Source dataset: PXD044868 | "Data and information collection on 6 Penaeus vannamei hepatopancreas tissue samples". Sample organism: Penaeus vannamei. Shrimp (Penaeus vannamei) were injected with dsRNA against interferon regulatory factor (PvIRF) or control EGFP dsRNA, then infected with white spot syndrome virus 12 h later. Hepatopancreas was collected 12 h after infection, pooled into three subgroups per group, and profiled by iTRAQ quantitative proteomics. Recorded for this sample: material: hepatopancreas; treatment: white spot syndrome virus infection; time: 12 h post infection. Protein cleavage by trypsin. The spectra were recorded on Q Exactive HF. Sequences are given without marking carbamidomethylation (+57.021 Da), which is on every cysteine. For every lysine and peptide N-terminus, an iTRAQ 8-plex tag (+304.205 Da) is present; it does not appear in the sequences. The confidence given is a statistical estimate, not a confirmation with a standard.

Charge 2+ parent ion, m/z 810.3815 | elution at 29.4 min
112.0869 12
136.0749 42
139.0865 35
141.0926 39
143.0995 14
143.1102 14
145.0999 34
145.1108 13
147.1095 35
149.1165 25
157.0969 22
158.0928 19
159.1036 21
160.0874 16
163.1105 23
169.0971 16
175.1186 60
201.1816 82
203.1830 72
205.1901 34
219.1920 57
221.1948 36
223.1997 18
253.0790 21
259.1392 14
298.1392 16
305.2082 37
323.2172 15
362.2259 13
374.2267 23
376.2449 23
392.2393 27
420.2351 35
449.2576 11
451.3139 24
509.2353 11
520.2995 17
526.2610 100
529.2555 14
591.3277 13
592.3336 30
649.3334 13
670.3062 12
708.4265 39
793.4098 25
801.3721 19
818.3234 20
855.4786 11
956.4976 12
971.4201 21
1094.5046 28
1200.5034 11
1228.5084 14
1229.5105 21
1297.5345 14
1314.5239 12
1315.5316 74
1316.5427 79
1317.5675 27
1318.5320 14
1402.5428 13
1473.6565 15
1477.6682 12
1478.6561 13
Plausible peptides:
1) SGAESGWDYSTR (confidence 0.99)
Modified residues: only the fixed ones
Explained intensity: 25%
Cleavages seen: 7 of 11
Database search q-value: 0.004
Precursor neutral mass: 1618.748 Da
Residues the ladder does not order: S5-G6, W7-D8, Y9-T11
Fragment matches:
m/z 112.0869: immonium R-NH3
m/z 136.0749: immonium Y
m/z 158.0928: y1-NH3
m/z 175.1186: y1
m/z 259.1392: y2-NH3
m/z 392.2393: b1
m/z 449.2576: b2
m/z 509.2353: y4-NH3
m/z 520.2995: b3
m/z 526.2610: y4
m/z 649.3334: b4
m/z 793.4098: b6
m/z 801.3721: p-H2O++
m/z 971.4201: y8
m/z 1094.5046: b8
m/z 1228.5084: y11